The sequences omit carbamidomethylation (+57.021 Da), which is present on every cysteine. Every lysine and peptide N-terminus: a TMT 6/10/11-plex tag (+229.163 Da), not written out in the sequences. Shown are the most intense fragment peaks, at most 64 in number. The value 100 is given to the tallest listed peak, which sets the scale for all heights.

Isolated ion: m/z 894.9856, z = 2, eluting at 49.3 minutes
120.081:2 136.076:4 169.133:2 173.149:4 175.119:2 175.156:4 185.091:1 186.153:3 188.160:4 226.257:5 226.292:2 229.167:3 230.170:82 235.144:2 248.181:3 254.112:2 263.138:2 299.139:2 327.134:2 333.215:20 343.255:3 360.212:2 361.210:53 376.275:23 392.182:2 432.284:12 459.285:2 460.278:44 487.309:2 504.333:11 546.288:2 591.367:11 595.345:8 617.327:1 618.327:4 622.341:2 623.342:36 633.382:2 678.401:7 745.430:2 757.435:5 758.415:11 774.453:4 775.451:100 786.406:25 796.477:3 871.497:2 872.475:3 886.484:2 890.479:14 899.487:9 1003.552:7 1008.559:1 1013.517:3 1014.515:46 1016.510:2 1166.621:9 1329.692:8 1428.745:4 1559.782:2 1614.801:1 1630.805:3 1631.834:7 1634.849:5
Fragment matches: 376.28 = y1 +K; 504.33 = y2 +Q; 591.37 = y3 +S; 678.40 = y4 +S; 775.45 = y5 +P; 890.48 = y6 +D; 1003.55 = y7 +L; 1166.62 = y8 +Y; 1329.69 = y9 +Y; 1428.75 = y10 +V; 361.21 = b1 +M; 460.28 = b2 +V; 623.34 = b3 +Y; 786.41 = b4 +Y; 899.49 = b5 +L; 1014.52 = b6 +D; 487.31 = y2-NH3; 757.44 = y5-H2O; 758.42 = y5-NH3; 872.48 = y6-H2O; 333.22 = a1; 432.28 = a2; 595.35 = a3; 871.50 = a5; 185.09 = internal-PS; 235.14 = internal-VY-CO; 263.14 = internal-VY; 299.14 = internal-YY-CO; 327.13 = internal-YY; 392.18 = internal-YLD; 136.08 = imm Y; 230.17 = intact tag
Rank 1: MVYYLDPSSQK (high)
Elemental formula: C76[13C]8H131N15[15N]2O23S
Mass error: +1.8 ppm
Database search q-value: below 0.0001
From protein: N-alpha-acetyltransferase 15, NatA auxiliary subunit (NAA15, Q9BXJ9)
Residues: 771-781
Residues the ladder does not order: none

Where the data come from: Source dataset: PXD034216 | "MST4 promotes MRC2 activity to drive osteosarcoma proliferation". Sample organism: Homo sapiens. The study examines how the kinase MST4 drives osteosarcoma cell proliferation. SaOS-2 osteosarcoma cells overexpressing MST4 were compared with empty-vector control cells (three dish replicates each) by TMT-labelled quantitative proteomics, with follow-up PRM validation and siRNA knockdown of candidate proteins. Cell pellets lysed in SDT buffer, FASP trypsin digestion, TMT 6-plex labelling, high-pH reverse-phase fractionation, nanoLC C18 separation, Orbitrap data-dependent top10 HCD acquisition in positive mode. Conditions of this sample: strain: SaOS-2; material: osteosarcoma cells; tmt mix: MST4 overexpression and empty vector control, three replicates each. The peptides come from proteins digested with trypsin. Spectra from Orbitrap Fusion, fragmentation method HCD.